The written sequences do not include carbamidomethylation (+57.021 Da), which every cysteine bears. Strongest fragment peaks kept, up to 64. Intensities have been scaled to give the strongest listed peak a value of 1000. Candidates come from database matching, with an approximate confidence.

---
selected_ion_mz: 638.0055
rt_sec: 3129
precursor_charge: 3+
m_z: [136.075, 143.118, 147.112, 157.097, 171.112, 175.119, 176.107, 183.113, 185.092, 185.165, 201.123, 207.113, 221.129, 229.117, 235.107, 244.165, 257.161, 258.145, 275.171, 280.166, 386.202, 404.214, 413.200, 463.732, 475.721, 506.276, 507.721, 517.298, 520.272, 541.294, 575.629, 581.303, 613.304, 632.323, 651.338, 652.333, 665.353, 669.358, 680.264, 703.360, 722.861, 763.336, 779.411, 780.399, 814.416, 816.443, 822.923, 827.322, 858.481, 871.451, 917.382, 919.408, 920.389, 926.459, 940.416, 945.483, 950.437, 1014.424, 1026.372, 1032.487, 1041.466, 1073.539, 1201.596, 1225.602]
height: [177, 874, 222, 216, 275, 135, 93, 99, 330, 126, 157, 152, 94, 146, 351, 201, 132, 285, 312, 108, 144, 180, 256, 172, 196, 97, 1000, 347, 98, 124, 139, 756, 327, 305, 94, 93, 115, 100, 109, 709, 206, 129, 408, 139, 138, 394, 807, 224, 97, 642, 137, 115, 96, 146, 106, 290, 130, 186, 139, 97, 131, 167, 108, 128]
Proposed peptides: {"GIPSIDKQQELADIEQK": "99%"}
Monoisotopic mass: 1910.9949 Da
Error: -0.1 ppm
Matched intensity: 62%
Cleavages seen: 15 of 16
Protein: Presequence protease, mitochondrial (100120144, A0A7M7G4T9)
Residues: 464-480
Residues whose order the peaks leave open: G1-I2
Peak labels: a2 143.12 | y1 147.11 | int PS-28 157.10 | b2 171.11 | int SI-18 183.11 | int PS 185.09 | int SI 201.12 | int ID 229.12 | y2-18 257.16 | y2-17 258.15 | y2 275.17 | y3-18 386.20 | y3 404.21 | int PSID 413.20 | y4 517.30 | int PSIDK 541.29 | y15^3 581.30 | y5 632.32 | y11^2 665.35 | int PSIDKQ 669.36 | y6 703.36 | y12^2 722.86 | y13^2 779.41 | y14-17^2 814.42 | y7 816.44 | y14^2 822.92 | y15^2 871.45 | y8 945.48 | y9 1073.54 | y10 1201.60

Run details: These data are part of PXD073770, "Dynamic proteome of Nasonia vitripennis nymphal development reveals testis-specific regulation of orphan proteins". Sample: Nasonia vitripennis. Digestion enzyme: trypsin. Spectra from Q Exactive HF.